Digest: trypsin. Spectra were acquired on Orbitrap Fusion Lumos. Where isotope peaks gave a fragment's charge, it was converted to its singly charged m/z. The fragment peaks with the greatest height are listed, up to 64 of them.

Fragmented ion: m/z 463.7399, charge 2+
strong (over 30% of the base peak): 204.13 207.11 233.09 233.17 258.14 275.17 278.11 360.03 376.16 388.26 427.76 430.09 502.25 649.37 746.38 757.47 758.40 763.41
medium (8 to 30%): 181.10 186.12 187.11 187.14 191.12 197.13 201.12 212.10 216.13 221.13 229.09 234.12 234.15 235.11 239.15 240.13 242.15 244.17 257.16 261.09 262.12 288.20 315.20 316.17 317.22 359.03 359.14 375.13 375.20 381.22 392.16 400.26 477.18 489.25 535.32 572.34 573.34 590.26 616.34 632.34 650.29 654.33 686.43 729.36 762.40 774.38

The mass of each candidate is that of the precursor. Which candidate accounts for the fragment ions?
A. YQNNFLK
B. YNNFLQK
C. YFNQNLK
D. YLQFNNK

B fits best. The b and y ion matches total 1 for A, 7 for B, 2 for C and 2 for D.

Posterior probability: 99%
Peak identities:
y2 +QK 275.17
y3 +L 388.26
y4 +F 535.32
y5 +N 649.37
y6 +N 763.41
b2 +YN 278.11
b3 +N 392.16
y2-H2O 257.16
y2-NH3 258.14
y5-NH3 632.34
y6-NH3 746.38
b2-NH3 261.09
b3-NH3 375.13
internal NFL 375.20
internal NNF 376.16
internal NNFL 489.25